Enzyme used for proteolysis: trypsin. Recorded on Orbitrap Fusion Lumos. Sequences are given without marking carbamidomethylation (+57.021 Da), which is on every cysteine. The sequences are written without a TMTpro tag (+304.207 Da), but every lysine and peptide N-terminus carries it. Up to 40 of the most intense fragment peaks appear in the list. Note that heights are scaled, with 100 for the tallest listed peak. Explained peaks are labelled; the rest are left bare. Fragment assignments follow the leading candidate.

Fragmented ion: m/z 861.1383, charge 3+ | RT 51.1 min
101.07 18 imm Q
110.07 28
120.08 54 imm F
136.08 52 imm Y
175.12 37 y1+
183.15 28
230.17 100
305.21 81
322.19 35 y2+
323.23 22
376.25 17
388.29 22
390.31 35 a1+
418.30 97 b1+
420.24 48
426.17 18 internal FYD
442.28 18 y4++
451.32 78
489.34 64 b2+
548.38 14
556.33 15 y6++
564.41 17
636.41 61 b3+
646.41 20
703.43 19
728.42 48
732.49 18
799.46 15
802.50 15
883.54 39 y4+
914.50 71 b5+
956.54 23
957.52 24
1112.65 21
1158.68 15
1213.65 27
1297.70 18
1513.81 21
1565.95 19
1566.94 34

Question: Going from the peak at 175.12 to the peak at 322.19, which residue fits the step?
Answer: The residue matching the gap of 147.07 is phenylalanine (F), residue mass 147.07.

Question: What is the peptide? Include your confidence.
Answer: LAFYDLQEADLDKEFR
Probability: 0.99

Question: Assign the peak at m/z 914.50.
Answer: Ion: b5+. m/z: 914.50. Corresponds to the first 5 residues (LAFYD), charge 1+.

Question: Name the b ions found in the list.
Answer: b1, b2, b3 and b5.

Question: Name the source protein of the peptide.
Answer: 2-oxoglutarate dehydrogenase-like, mitochondrial (Ogdhl, B2RXT3), residues 159 to 174.